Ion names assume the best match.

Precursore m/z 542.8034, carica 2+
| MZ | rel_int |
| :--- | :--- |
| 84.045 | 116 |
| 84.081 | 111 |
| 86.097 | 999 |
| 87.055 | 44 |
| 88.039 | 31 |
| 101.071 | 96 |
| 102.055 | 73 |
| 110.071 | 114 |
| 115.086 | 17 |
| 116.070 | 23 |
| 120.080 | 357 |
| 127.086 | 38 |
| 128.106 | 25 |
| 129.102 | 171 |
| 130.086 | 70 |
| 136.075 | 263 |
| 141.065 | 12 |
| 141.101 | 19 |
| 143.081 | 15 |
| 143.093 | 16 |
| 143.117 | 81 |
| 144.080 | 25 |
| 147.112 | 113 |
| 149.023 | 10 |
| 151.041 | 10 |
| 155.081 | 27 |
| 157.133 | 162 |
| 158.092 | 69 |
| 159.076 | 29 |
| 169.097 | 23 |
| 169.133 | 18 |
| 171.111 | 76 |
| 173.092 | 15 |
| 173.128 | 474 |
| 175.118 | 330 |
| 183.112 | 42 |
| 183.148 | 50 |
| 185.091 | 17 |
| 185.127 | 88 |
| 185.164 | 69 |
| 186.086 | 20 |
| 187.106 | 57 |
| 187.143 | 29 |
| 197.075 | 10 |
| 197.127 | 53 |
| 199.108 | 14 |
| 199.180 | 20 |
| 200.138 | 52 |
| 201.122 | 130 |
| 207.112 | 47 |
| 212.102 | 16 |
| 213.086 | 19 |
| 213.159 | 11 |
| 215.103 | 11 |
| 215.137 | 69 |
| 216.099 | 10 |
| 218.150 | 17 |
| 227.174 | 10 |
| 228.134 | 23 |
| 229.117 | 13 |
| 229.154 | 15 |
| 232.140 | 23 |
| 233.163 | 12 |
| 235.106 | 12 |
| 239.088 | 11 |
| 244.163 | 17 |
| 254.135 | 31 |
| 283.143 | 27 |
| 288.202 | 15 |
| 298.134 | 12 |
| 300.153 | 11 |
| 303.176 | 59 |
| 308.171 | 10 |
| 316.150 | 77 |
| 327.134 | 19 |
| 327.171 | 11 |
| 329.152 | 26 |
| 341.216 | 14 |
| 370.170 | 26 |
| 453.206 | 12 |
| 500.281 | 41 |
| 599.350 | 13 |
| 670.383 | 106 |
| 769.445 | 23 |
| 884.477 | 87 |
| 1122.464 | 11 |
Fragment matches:
175.12	y1
500.28	y4
599.35	y5
670.38	y6
769.45	y7
884.48	y8
201.12	b2
316.15	b3
158.09	y1-17
370.17	y3-17
183.11	b2-18
298.13	b3-18
173.13	a2
143.12	internal-VA-28
171.11	internal-VA
185.09	internal-PD-28
185.16	internal-VL-28
187.11	internal-VD-28
213.09	internal-PD
213.16	internal-VL
215.10	internal-VD
86.10	L/I immonium
88.04	D immonium
Best candidate: TVDVAVLPDR, 99%
PTMs: none | Monoisotopic mass: 1083.5924 Da | Share of listed intensity explained: 49% | Bonds covered: 6 of 9 | Source protein: Lactonase, 7-bladed beta-propeller (CDV28_10744, A0A521G2Z3) | Neutral mass: 1083.592 Da

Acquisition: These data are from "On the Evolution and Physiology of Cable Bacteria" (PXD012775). The biological source of the sample is Candidatus Electronema. Metaproteomics of freshwater sediment enriched in the cable bacterium Candidatus Electronema sp. GS, used to support genome-based models of sulfide oxidation, carbon fixation and long-distance electron transport. Lysate aliquots were solubilized in water or 20–100% formic acid to depolymerize resistant proteins before label-free proteomics. Recorded for this sample: material: freshwater sediment enrichment lysate. Proteolysis: trypsin. Instrument | Q Exactive. Where isotope peaks gave a fragment's charge, it was converted to its singly charged m/z.